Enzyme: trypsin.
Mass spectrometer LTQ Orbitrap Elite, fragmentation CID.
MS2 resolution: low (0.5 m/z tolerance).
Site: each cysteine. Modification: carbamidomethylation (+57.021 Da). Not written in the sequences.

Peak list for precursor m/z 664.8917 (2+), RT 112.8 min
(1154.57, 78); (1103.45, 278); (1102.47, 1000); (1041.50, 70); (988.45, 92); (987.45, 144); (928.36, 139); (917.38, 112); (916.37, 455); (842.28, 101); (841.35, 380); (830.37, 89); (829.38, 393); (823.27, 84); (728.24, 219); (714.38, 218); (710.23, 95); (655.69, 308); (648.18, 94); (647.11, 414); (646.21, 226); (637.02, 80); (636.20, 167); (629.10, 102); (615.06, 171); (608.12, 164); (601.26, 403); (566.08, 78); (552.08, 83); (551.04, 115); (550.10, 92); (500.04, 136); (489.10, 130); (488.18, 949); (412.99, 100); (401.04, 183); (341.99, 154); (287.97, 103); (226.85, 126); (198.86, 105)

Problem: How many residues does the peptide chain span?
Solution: The peptide has 12 residues.

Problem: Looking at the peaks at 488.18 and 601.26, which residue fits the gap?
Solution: The two peaks differ by 113.08; this matches leucine or isoleucine (L/I), residue mass 113.08.

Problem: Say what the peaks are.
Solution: 287.97 is y2 | 401.04 is y3 | 488.18 is y4 | 601.26 is y5 | 714.38 is y6 | 829.38 is y7 | 916.37 is y8 | 987.45 is y9 | 1102.47 is y10 | 608.12 is y11++ | 341.99 is b3 | 412.99 is b4 | 500.04 is b5 | 615.06 is b6 | 728.24 is b7 | 841.35 is b8 | 928.36 is b9 | 1041.50 is b10 | 1154.57 is b11 | 710.23 is b7-H2O | 823.27 is b8-H2O | 655.69 is parent-H2O++ | 489.10 is y4 13C | 830.37 is y7 13C | 842.28 is b8 13C | 917.38 is y8 13C | 988.45 is y9 13C | 1103.45 is y10 13C

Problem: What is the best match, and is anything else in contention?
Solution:
- LLDASDLISLLR (0.99)

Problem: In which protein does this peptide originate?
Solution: Uncharacterized protein (A4U53_26290, A0A179BK21, Rhizobium leguminosarum), residues 27 to 38; it is shared, with other genes numbering 12.

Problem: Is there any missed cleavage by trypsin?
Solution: Count: 0.

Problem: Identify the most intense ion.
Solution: The signal at m/z 1102.47 corresponds to y10, namely the last 10 residues (DASDLISLLR), charge 1+.

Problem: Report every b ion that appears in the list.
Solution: b3, b4, b5, b6, b7, b8, b9, b10 and b11.